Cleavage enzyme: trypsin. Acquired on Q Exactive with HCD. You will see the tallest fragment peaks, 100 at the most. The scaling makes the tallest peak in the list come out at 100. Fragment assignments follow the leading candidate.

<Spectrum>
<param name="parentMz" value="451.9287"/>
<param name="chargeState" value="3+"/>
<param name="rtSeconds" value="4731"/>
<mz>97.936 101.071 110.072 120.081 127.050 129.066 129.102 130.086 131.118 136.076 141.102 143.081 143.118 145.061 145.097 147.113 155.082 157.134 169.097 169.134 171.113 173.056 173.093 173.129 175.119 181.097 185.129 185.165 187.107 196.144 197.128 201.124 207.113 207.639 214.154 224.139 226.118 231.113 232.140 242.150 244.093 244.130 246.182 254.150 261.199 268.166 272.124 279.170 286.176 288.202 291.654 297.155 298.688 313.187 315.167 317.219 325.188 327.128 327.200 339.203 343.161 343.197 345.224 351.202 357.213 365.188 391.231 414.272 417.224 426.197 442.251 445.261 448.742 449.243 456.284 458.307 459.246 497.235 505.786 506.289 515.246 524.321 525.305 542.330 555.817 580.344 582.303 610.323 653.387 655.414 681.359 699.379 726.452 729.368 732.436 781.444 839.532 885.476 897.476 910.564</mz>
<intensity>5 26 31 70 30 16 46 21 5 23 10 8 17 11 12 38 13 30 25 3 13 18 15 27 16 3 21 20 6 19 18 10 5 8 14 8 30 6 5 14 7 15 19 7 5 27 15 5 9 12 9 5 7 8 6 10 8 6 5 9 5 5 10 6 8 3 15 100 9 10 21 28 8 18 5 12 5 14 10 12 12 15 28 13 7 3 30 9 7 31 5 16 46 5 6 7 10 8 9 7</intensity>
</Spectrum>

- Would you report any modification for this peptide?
  The answer is no.

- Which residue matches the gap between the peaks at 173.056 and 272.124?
  The spacing comes out at 99.068. That corresponds to valine (V), residue mass 99.068.

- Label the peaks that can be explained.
  101.071 Imm-Q, 129.102 y1-H2O, 130.086 y1-NH3, 145.061 a2, 147.113 y1, 173.056 b2, 207.639 y4^2, 244.130 a3, 246.182 y2, 268.166 int(PAV), 272.124 b3, 286.176 int(TAI), 297.155 int(QPA), 313.187 int(ALQ), 315.167 a4, 317.219 y3, 339.203 int(LQP), 343.161 b4, 343.197 int(VATA), 357.213 int(ATAI), 414.272 y4, 426.197 b5-H2O, 497.235 b6-H2O, 515.246 b6, 525.305 y5-NH3, 542.330 y5, 610.323 b7-H2O, 655.414 y6, 681.359 b8-H2O, 726.452 y7, 839.532 y8, 910.564 y9

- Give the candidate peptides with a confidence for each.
  * GDVATAIALQPAVK: almost certain

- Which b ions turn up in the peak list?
  b2, b3, b4 and b6.

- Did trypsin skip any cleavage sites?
  Missed sites: 0.

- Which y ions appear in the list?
  y1, y2, y3, y4, y5, y6, y7, y8 and y9.